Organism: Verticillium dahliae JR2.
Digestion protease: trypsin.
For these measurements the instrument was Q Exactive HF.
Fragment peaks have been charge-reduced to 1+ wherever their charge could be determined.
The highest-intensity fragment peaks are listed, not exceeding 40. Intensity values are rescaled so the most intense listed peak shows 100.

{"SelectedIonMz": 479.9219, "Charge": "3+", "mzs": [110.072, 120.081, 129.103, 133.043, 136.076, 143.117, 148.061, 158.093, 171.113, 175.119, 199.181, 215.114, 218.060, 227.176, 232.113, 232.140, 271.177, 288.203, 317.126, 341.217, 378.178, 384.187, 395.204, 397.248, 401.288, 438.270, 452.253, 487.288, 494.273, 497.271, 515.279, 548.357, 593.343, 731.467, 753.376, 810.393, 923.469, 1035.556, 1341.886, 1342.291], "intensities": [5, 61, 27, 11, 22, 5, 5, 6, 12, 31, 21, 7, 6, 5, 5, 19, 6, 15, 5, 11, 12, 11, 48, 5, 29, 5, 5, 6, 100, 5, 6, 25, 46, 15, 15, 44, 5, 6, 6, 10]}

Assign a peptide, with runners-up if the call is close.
{"LGGSSLLGC(cam)VVYGR": "secure"}

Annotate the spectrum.
133.043 -> imm C(cam) | 136.076 -> imm Y | 143.117 -> a2 | 158.093 -> y1-NH3 | 171.113 -> b2 | 175.119 -> y1 | 199.181 -> int. LL-CO | 215.114 -> y2-NH3 | 218.060 -> int. GC(cam) | 227.176 -> int. LL | 232.140 -> y2 | 317.126 -> int. GC(cam)V | 378.178 -> y3-NH3 | 384.187 -> b5-H2O | 395.204 -> y3 | 487.288 -> a6 | 494.273 -> y4 | 497.271 -> b6-H2O | 515.279 -> b6 | 593.343 -> y5 | 753.376 -> y6 | 810.393 -> y7 | 923.469 -> y8